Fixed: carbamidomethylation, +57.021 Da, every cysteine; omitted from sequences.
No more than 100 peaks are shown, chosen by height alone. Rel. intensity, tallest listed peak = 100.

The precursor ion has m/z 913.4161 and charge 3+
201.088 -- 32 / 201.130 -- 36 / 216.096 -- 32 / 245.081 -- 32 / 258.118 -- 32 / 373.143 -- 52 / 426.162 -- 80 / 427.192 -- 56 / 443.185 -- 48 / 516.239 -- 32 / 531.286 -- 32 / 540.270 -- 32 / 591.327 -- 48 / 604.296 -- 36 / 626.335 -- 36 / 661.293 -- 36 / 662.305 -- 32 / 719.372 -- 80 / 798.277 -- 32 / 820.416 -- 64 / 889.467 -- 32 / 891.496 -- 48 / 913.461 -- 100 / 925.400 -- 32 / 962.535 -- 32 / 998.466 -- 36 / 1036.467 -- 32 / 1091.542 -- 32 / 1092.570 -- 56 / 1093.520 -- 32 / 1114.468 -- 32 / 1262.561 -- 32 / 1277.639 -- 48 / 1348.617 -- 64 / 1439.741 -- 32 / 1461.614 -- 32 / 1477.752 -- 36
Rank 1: (-17.03)-QDAQQEDFGIFQAWAEATGAYVPGR (90%)
Mods: cyclisation to pyroglutamate on the N-terminus | Elemental formula: C123H172N32O40 | Theoretical neutral mass: 2737.2409 Da | Precursor error: -5.3 ppm | Share of listed intensity explained: 30% | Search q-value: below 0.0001 | From protein: Interferon regulatory factor 3 (IRF3, Q14653) | Species: Homo sapiens | Residues the ladder does not order: Q1-Q4, Q5-D7, F8-A13, A15-A17, G19-A20, Y21-R25
Peaks accounted for: 591.33 y5, 719.37 y7, 820.42 y8, 1091.54 y11, 1277.64 y12, 426.16 b4, 798.28 b7, 1461.61 b13, 443.19 int(DAQQ)

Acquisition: Organism of origin: Homo sapiens. The sample: material: induced pluripotent stem cells; strain: 32R1-P32. Digestion: trypsin. MS/MS acquired on TripleTOF 5600.